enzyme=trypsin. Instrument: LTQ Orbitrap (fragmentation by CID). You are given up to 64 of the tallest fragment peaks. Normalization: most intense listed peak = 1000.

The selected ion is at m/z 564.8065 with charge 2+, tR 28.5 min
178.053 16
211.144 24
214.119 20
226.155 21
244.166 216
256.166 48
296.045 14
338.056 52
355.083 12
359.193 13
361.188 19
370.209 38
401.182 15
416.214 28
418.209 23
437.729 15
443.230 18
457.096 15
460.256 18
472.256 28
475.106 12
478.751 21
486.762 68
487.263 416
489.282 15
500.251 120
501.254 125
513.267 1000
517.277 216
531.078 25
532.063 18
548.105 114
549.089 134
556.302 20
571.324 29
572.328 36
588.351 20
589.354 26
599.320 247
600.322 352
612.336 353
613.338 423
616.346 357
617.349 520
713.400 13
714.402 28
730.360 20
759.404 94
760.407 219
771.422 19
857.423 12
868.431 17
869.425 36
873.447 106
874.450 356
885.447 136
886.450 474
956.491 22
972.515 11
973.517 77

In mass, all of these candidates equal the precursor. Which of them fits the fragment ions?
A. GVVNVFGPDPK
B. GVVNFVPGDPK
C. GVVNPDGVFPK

Candidate B. In terms of matched b and y ions, the counts are 11 for A, 15 for B and 8 for C.

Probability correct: 0.99
Matched peaks:
513.267,y5
616.346,b6
612.336,y6
599.320,b6-NH3
517.277,b5
244.166,y2
885.447,b9
500.251,b5-NH3
873.447,y8
759.404,y7
486.762,y9²⁺
256.166,b3
370.209,b4
416.214,y4
226.155,y2-H2O
214.119,internal VN
588.351,a6
361.188,internal VNF
460.256,internal VVNF
489.282,a5
359.193,y3
713.400,b7
972.515,y9